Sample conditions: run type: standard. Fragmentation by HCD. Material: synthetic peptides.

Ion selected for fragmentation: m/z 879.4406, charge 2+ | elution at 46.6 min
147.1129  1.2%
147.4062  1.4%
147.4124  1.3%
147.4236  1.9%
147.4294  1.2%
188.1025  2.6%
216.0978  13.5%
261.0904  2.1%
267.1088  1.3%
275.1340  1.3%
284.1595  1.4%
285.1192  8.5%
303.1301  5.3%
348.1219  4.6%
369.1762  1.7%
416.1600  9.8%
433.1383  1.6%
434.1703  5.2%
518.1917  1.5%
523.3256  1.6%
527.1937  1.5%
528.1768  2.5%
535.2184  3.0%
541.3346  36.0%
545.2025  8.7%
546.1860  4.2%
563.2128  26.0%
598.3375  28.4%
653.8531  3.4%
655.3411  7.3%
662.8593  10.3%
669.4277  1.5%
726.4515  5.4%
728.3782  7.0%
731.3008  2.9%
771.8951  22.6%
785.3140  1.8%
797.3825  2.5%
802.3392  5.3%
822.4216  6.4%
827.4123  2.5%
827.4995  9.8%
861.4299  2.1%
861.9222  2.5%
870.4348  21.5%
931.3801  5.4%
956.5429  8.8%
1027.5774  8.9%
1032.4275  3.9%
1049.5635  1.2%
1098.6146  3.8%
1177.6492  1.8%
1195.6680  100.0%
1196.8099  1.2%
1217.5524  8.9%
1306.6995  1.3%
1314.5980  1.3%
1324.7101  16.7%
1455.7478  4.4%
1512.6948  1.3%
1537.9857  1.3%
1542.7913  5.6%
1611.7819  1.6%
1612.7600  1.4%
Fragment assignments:
mz,ion
147.1129,y1
541.3346,y5
669.4277,y6
726.4515,y7
827.4995,y8
956.5429,y9
1027.5774,y10
1098.6146,y11
1195.6680,y12
598.3375,y12^2
1324.7101,y13
662.8593,y13^2
1455.7478,y14
728.3782,y14^2
1542.7913,y15
771.8951,y15^2
822.4216,y16^2
216.0978,b2
303.1301,b3
434.1703,b4
563.2128,b5
731.3008,b7
802.3392,b8
931.3801,b9
1032.4275,b10
1217.5524,b12
1314.5980,b13
1512.6948,b15
1611.7819,b16
523.3256,y5-H2O
1177.6492,y12-H2O
1306.6995,y13-H2O
653.8531,y13-H2O^2
285.1192,b3-H2O
416.1600,b4-H2O
545.2025,b5-H2O
546.1860,b5-NH3
785.3140,b8-NH3
797.3825,b16-H2O^2
188.1025,a2
275.1340,a3
535.2184,a5
870.4348,precursor-H2O^2
261.0904,int(ME)
348.1219,int(SME)
369.1762,int(EPAA)
Proposed peptides: {"NTSMEPAAETGKPPTVK": "99%"}
Mods: none
Elemental formula: C74H124N20O27S
Precursor error: +0.1 ppm
Share of listed intensity explained: 93%
Bonds covered: 15 of 16
Precursor neutral mass: 1756.867 Da
Order taken from the database: P14-T15